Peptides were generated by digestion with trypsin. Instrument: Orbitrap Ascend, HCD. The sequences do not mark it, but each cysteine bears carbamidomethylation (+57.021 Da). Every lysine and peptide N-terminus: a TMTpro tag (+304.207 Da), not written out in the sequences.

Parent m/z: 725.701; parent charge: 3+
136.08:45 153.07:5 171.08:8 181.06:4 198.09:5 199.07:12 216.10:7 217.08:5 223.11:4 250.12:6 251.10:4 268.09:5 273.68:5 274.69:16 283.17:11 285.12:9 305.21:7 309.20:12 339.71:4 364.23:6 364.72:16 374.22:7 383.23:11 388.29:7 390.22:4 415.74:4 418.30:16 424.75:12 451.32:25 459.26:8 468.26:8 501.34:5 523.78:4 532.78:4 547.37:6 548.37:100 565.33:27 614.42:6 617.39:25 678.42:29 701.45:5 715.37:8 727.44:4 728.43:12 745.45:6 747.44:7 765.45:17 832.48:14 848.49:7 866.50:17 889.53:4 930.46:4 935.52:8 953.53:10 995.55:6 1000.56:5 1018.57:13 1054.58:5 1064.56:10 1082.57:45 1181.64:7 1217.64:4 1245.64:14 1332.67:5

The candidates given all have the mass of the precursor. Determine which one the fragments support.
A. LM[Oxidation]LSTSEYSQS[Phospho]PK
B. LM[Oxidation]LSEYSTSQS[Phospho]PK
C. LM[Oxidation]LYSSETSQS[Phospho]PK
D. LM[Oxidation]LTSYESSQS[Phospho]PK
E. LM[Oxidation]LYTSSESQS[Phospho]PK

Answer: A, LM[Oxidation]LSTSEYSQS[Phospho]PK. b and y ions that find a matching peak: 14 for A, 11 for B, 10 for C, 11 for D and 10 for E.

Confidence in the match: 99%
Marked peaks: [(136.08, "Y immonium"), (198.09, "int(SQ-H2O)"), (199.07, "int(SE-H2O)"), (216.10, "int(SQ)"), (217.08, "int(SE)"), (223.11, "int(YS-CO)"), (251.10, "int(YS)"), (274.69, "y2 2+"), (305.21, "intact tag"), (309.20, "y3-H3PO4 2+"), (418.30, "b1"), (451.32, "y1"), (501.34, "b2-CH4SO"), (548.37, "y2"), (565.33, "b2"), (614.42, "b3-CH4SO"), (617.39, "y3-H3PO4"), (678.42, "b3"), (701.45, "b4-CH4SO"), (715.37, "y3"), (745.45, "y4-H3PO4"), (747.44, "b4-H2O"), (765.45, "b4"), (832.48, "y5-H3PO4"), (848.49, "b5-H2O"), (866.50, "b5"), (889.53, "b6-CH4SO"), (930.46, "y5"), (935.52, "b6-H2O"), (953.53, "b6"), (995.55, "y6-H3PO4"), (1018.57, "b7-CH4SO"), (1054.58, "a7"), (1064.56, "b7-H2O"), (1082.57, "b7"), (1181.64, "b8-CH4SO"), (1217.64, "a8"), (1245.64, "b8"), (1332.67, "b9")]